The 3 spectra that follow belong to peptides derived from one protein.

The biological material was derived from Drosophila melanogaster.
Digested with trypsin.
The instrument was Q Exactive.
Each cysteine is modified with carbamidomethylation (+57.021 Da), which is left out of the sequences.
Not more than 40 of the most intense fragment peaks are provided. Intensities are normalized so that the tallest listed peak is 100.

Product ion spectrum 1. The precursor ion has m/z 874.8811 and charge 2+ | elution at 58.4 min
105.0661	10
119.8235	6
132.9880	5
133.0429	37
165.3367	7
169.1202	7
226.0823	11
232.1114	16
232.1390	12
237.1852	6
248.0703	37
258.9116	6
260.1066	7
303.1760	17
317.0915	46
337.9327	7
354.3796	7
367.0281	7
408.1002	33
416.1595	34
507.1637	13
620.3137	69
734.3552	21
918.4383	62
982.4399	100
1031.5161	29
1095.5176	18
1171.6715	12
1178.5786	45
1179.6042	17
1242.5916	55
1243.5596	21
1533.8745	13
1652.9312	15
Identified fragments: 232.1390 -> y2, 303.1760 -> y3, 620.3137 -> y6, 734.3552 -> y7, 982.4399 -> y9, 1095.5176 -> y10, 1242.5916 -> y11, 248.0703 -> b2, 408.1002 -> b3, 507.1637 -> b4, 918.4383 -> y9-CH4SO, 232.1114 -> int CV-CO, 260.1066 -> int CV, 416.1595 -> int M(ox)NPG, 133.0429 -> immonium C(cam)
First choice: SCCVFITM(ox)NPGYAGR, 0.99

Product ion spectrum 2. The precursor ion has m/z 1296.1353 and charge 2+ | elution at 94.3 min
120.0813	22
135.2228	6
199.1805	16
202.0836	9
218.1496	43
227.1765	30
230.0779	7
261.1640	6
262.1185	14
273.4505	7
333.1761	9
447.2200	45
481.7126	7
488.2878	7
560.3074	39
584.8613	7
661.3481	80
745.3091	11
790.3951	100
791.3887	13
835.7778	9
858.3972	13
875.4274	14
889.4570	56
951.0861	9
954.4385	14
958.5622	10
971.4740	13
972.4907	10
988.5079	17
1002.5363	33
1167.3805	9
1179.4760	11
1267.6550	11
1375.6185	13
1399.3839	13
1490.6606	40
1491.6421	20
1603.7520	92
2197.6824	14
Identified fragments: 218.1496 -> y2, 333.1761 -> y3, 447.2200 -> y4, 560.3074 -> y5, 661.3481 -> y6, 790.3951 -> y7, 889.4570 -> y8, 1002.5363 -> y9, 1490.6606 -> y13, 1603.7520 -> y14, 227.1765 -> b2, 488.2878 -> b4, 875.4274 -> b8, 988.5079 -> b9, 858.3972 -> b8-NH3, 971.4740 -> b9-NH3, 199.1805 -> a2, 202.0836 -> int NS, 230.0779 -> int ND, 262.1185 -> int FN, 120.0813 -> immonium F
First choice: LLFNSEGNILDDEELVETLNDAK, 0.99

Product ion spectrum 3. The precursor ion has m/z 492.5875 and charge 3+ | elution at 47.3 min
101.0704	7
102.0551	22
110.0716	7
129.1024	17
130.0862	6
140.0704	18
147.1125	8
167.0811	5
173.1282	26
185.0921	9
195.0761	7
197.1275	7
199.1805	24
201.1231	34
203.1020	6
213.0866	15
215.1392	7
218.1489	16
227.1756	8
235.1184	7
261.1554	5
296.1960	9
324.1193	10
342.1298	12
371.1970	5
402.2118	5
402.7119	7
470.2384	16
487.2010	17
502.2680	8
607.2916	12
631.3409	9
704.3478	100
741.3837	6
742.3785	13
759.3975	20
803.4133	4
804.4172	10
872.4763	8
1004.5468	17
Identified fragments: 147.1125 -> y1, 218.1489 -> y2, 470.2384 -> y4, 607.2916 -> y5, 704.3478 -> y6, 803.4133 -> y7, 402.2118 -> y7^2, 502.2680 -> y9^2, 129.1024 -> y1-H2O, 130.0862 -> y1-NH3, 201.1231 -> y2-NH3, 213.0866 -> b2-H2O, 342.1298 -> b3-H2O, 102.0551 -> a1, 203.1020 -> a2, 197.1275 -> int VP, 235.1184 -> int PH, 487.2010 -> int PHHD, 110.0716 -> immonium H
First choice: ETELSIVPHHDAK, 0.99

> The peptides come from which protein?
Dynein heavy chain at 16F (Dhc16F, Q9VWZ3).